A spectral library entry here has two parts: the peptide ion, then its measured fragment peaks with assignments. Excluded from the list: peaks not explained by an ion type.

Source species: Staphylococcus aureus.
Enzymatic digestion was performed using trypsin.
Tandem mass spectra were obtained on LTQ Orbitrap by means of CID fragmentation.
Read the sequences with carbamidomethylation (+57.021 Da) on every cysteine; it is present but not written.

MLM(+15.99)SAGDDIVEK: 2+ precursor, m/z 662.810
> 775.384 100% [y7]
> 933.453 60% [y9]
> 540.748 52% [y10++]
> 1080.488 34% [y10]
> 653.803 32% [precursor-H2O++]
> 550.237 23% [b5]
> 532.228 22% [b5-H2O]
> 846.420 21% [y8]
> 597.290 12% [y11++]
> 915.443 11% [y9-H2O]
> 531.742 10% [y10-H2O++]
> 1049.465 10% [b10]
> 630.812 9% [precursor-CH4SO++]
> 375.224 8% [y3]
> 718.363 8% [y6]
> 950.395 8% [b9]
> 1178.506 7% [b11]
> 522.241 7% [a5]
> 392.167 7% [b3]
> 603.336 6% [y5]
> 722.287 6% [b7]
> 217.137 5% [a2]
> 276.156 5% [y2]
Match probability: 99%